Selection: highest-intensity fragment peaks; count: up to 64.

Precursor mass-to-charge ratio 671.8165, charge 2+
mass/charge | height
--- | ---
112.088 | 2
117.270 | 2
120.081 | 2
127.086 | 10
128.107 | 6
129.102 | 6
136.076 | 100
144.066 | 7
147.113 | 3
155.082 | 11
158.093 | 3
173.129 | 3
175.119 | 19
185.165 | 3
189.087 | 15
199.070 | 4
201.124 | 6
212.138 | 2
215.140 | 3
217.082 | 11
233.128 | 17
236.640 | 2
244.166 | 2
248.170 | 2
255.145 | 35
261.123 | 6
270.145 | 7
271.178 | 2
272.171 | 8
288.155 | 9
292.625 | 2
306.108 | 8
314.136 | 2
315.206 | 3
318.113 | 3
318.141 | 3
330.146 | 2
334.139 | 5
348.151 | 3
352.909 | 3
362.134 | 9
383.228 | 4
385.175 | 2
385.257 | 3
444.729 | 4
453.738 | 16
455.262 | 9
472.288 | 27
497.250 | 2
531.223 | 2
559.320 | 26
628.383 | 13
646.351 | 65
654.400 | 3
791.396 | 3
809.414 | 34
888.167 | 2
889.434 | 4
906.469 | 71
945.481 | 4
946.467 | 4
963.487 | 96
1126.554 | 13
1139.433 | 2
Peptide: DTYGPYSSPSLR (prob. 99%)
Modified residues: none; Precursor error: -1.2 ppm; Matched intensity: 78%; Backbone bonds with an ion: 8 of 11; Source protein: Scavenger receptor cysteine-rich domain-containing protein DMBT1 (DMBT1, Q9UGM3); Protein positions: 2327-2338; Neutral mass: 1341.618 Da
Interpreted peaks:
y1	175.119
y4	472.288
y5	559.320
y6	646.351
y7	809.414
y8	906.469
y8^2	453.738
y9	963.487
y10	1126.554
b2	217.082
y1-17	158.093
y2-17	271.178
y4-17	455.262
y8-17	889.434
y8-18^2	444.729
y9-18	945.481
y9-17	946.467
b2-18	199.070
b3-18	362.134
a2	189.087
int(GP-28)	127.086
int(GP)	155.082
int(SL-28)	173.129
int(SL)	201.124
int(PY-28)	233.128
int(PY)	261.123
immonium R-17	112.088
immonium Y	136.076

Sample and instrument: Taxonomy: Homo sapiens. The fragmentation method was HCD.